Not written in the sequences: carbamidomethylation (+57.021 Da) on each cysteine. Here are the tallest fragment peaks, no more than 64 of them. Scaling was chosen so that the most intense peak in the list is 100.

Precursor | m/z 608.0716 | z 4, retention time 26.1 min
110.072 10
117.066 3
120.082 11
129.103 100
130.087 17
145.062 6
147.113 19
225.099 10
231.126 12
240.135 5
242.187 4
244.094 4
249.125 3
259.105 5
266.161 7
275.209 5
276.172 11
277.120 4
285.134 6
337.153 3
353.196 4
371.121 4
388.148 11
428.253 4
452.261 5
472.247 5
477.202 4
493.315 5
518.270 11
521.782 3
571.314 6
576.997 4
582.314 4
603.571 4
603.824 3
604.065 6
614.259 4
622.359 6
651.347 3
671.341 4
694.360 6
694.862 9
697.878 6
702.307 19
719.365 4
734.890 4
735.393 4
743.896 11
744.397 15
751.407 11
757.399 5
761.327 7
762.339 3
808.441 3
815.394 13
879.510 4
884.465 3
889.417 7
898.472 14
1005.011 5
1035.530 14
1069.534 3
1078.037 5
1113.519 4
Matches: {"SGNEKGELKVSHKHFEEAFKK": "99%"}
Mods: none; Matched intensity: 83%; Cleavages seen: 15 of 20
Annotated peaks:
  147.11 y1
  275.21 y2
  493.32 y4
  622.36 y5
  751.41 y6
  898.47 y7
  1035.53 y8
  518.27 y8²⁺
  582.31 y9²⁺
  694.36 y11²⁺
  743.90 y12²⁺
  145.06 b2
  259.11 b3
  388.15 b4
  702.31 b7
  815.39 b8
  472.25 b9²⁺
  521.78 b10²⁺
  697.88 b13²⁺
  1078.04 b19²⁺
  129.10 y1-H2O
  130.09 y1-NH3
  734.89 y12-H2O²⁺
  371.12 b4-NH3
  757.40 b14-H2O²⁺
  1069.53 b19-NH3²⁺
  117.07 a2
  603.57 parent-H2O⁴⁺
  225.10 internal SH
  242.19 internal LK
  244.09 internal NE
  249.13 internal FE-CO
  266.16 internal HK
  276.17 internal FK
  277.12 internal FE
  285.13 internal HF
  353.20 internal SHK
  428.25 internal KGEL
  452.26 internal KVSH
  477.20 internal FEEA
  110.07 Imm-H
  120.08 Imm-F
  603.82 parent-H2O⁴⁺ iso1
  694.86 y11²⁺ iso1
  735.39 y12-H2O²⁺ iso1
  744.40 y12²⁺ iso1

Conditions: Organism: Homo sapiens. Digestion: trypsin. Fragmentation type: HCD.